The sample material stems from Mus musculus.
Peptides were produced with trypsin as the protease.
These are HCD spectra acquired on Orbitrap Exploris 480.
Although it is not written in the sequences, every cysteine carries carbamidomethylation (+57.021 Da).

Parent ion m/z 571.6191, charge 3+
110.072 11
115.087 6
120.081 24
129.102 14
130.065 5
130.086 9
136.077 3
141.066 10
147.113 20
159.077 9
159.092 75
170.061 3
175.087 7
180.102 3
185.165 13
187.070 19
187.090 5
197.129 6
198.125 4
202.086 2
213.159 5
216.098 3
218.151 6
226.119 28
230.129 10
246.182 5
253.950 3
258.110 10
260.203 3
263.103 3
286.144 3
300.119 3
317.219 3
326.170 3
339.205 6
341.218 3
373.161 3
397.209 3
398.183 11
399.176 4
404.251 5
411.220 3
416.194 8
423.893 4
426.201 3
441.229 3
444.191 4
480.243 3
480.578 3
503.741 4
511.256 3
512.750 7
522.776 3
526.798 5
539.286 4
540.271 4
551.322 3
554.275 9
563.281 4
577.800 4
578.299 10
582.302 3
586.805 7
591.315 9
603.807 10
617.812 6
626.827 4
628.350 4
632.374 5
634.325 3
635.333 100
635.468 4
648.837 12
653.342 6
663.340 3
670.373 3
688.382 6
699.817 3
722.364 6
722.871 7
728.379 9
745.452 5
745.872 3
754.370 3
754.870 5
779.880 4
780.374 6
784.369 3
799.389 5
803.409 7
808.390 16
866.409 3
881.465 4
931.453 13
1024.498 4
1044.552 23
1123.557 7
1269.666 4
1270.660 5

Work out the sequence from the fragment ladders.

The 3+ precursor ion, m/z 571.6191, has neutral mass 1711.835 Da.

The y series is read from the C-terminus and starts from water plus a proton (19.018):
y1 147.113: +128.095 = K
y2 246.182: +99.069 = V
y3 317.219: +71.037 = A
y4 404.251: +87.032 = S
y5 551.322: +147.071 = F
y6 688.382: +137.060 = H
y7 803.409: +115.027 = D
y8 931.453: +128.044 = Q
y9 1044.552: +113.099 = L/I
y11 1269.666: +225.114 = tentatively P + Q, order unknown
The whole peptide (MH+) lies 443.18 above the last y ion, matching an unassigned stretch

b series read N-terminus first; origin at a proton (1.007):
b? 187.070: +186.063 = tentatively W, or A + D, or E + G, order unknown
b? 258.110: +71.040 = A
b? 444.191: +186.081 = W

The steps fix [186.063]AW[225.114]LQDHFSAVK, where a mass stands for residues that they leave open. L stands for leucine or isoleucine, which have the same mass.

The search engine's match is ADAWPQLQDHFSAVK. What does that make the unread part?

The gap of 186.063 is AD, calculated 186.064.
The gap of 225.114 is PQ, calculated 225.111.
Total: 1711.832 Da calculated, 1711.835 Da from the precursor.

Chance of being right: 0.99
Fragment ions:
  110.072 imm. H
  120.081 imm. F
  129.102 y1-H2O
  130.086 y1-NH3
  147.113 y1
  159.077 a2
  159.092 imm. W
  187.070 b2
  198.125 int(PQ-CO)
  226.119 int(PQ)
  246.182 y2
  258.110 b3
  317.219 y3
  339.205 int(PQL)
  404.251 y4
  416.194 a4
  444.191 b4
  522.776 y9²⁺
  551.322 y5
  577.800 y10-H2O²⁺
  578.299 y10-NH3²⁺
  586.805 y10²⁺
  626.827 y11-NH3²⁺
  635.333 y11²⁺
  670.373 y6-H2O
  688.382 y6
  728.379 y12²⁺
  803.409 y7
  931.453 y8
  1044.552 y9
  1269.666 y11
  1270.660 y11+i